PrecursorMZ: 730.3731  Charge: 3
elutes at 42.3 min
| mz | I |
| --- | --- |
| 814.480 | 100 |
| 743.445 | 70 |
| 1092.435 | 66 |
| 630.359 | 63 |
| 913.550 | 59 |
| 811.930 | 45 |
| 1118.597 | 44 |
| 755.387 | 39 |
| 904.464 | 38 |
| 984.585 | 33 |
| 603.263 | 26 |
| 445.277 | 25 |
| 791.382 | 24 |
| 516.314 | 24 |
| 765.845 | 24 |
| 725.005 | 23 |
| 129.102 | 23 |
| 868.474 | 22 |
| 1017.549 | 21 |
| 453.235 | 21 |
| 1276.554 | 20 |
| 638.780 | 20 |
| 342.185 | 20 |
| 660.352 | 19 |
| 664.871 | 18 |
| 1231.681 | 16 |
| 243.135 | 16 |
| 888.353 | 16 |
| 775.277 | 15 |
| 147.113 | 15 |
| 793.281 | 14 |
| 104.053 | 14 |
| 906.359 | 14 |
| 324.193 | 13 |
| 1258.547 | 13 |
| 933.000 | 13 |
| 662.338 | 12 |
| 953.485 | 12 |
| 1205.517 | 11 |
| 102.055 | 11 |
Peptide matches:
1. SGESEDSTIADLAVALNAGQIK: very high, 99%
Modifications: none; Elemental formula: C91H153N25O37; Monoisotopic mass: 2188.0859 Da; Share of listed intensity explained: 53%; Cleavages seen: 10 of 21; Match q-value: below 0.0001; Species: Methanococcus maripaludis; Observed mass: 2188.097 Da
Explained peaks: 147.113 = y1; 445.277 = y4; 516.314 = y5; 630.359 = y6; 743.445 = y7; 814.480 = y8; 913.550 = y9; 984.585 = y10; 793.281 = b8; 1092.435 = b11; 1205.517 = b12; 1276.554 = b13; 129.102 = y1-18; 775.277 = b8-18; 888.353 = b9-18; 1258.547 = b13-18; 102.055 = immonium E

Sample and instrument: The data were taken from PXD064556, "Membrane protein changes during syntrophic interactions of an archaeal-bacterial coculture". Species listed for the study: Nitratidesulfovibrio vulgaris str. Hildenborough and Methanococcus maripaludis S2. Conditions of this sample: treatment: monoculture; material: whole cells; medium: CCMA medium, anaerobic, 37 °C; time: stationary phase. Proteolysis: trypsin. Fragmentation: HCD; instrument: Orbitrap Exploris 480.